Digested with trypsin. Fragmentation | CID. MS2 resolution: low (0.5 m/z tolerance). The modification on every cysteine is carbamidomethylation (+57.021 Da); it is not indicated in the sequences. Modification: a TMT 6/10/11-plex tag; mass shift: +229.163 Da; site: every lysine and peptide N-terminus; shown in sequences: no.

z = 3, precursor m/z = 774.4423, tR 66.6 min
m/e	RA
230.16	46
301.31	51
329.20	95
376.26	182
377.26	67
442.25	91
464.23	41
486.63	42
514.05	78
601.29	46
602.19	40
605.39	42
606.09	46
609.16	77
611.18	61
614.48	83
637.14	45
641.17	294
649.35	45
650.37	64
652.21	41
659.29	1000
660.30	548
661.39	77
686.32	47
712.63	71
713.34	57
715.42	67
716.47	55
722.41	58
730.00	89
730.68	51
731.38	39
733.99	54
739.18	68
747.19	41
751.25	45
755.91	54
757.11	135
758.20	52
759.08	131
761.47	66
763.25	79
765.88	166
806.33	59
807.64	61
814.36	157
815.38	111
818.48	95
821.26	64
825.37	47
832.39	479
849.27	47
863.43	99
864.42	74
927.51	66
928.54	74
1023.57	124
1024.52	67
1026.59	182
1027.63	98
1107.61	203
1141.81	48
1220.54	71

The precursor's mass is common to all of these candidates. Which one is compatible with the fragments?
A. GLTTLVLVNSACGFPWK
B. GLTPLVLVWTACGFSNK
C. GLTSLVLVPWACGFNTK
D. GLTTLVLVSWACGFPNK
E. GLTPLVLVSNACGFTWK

Candidate A: GLTTLVLVNSACGFPWK. Matched b and y ions per candidate: 10 for A, 4 for B, 4 for C, 7 for D and 6 for E.

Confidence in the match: very strong
Fragment annotation:
  376.26 y1
  377.26 y1 isotope
  614.48 b10++
  659.29 y3
  660.30 y3 isotope
  715.42 b5
  730.00 b12++
  806.33 y4
  814.36 b6
  832.39 b14++
  863.43 y5
  927.51 b7
  1023.57 y6
  1024.52 y6 isotope
  1026.59 b8
  1027.63 b8 isotope